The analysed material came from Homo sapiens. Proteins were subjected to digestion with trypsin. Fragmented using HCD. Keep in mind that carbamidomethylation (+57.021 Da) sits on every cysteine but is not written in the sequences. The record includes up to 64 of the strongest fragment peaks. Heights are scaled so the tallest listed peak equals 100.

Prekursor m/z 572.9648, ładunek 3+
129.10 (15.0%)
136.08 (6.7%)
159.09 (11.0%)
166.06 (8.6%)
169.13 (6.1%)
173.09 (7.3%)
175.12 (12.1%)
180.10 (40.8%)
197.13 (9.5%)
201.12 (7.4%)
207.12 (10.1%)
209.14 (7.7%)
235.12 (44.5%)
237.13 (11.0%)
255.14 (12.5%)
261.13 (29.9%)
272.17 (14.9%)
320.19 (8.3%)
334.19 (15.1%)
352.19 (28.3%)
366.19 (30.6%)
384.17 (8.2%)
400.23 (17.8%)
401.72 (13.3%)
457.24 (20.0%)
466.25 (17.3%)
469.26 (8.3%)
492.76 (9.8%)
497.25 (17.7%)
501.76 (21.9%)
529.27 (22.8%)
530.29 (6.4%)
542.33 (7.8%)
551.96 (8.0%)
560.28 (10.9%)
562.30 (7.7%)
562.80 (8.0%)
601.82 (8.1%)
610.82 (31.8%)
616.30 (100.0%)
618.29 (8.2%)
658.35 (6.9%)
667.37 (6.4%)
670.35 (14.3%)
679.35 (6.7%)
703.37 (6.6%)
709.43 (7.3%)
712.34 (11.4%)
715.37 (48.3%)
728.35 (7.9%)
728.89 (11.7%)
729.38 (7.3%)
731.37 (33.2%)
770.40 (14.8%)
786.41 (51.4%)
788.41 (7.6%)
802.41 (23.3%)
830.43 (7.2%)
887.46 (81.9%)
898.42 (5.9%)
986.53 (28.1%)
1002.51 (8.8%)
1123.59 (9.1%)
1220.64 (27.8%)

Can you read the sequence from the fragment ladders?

The precursor has m/z 572.9648 and charge 3+, which gives a neutral mass of 1715.873 Da.

y ladder as read from the C-terminus, with water plus a proton (19.018) as the base:
y1 175.12: +156.10 = R
y2 272.17: +97.05 = P
y3 400.23: +128.06 = Q
y4 529.27: +129.04 = E
y5 616.30: +87.03 = S
y6 715.37: +99.07 = V
y7 786.41: +71.04 = A
y8 887.46: +101.05 = T
y9 986.53: +99.07 = V
y10 1123.59: +137.06 = H
y11 1220.64: +97.05 = P
MH+ - last y ion: 496.24 = unidentified residues

b-ion ladder, read starting at the N-terminus, from a single proton (1.007):
b2 261.13: +260.12 = tentatively L/I + M(+15.99), or P + Y, order unknown
b4 497.25: +236.12 = tentatively H + V, order unknown
b6 731.37: +234.12 = tentatively A + Y, or F + S, or H + P, order unknown
b7 830.43: +99.06 = V
b9 1002.51: +172.08 = tentatively A + T, order unknown

So far the sequence reads {260.12}{236.12}PHVTAVSEQPR, with masses in place of the unread parts.

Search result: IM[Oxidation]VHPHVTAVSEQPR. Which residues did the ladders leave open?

IM[Oxidation] accounts for the 260.12 gap (calc. 260.119).
VH accounts for the 236.12 gap (calc. 236.127).
The whole peptide comes to 1715.878 Da, against 1715.873 measured.

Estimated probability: 99%
Matched peaks:
TA internal 173.09
y(1)+ 175.12
b(2)-CH4SO+ 197.13
VT internal 201.12
HP-CO internal 207.12
VH-CO internal 209.14
HP internal 235.12
VH internal 237.13
y(2)-NH3+ 255.14
b(2)+ 261.13
y(2)+ 272.17
VHP internal 334.19
b(6)++ 366.19
M[Oxidation]VH internal 384.17
y(3)+ 400.23
b(8)-H2O++ 457.24
b(8)++ 466.25
a(4)+ 469.26
b(9)-H2O++ 492.76
b(4)+ 497.25
b(9)++ 501.76
y(4)+ 529.27
y(10)++ 562.30
y(10)++ iso1 562.80
y(11)-H2O++ 601.82
y(11)++ 610.82
y(5)+ 616.30
b(6)-CH4SO+ 667.37
y(12)-H2O++ 670.35
y(12)++ 679.35
a(6)+ 703.37
y(6)+ 715.37
y(13)++ 728.89
b(6)+ 731.37
y(14)-CH4SO++ 770.40
y(7)+ 786.41
y(14)++ 802.41
b(7)+ 830.43
y(8)+ 887.46
y(9)+ 986.53
b(9)+ 1002.51
y(10)+ 1123.59
y(11)+ 1220.64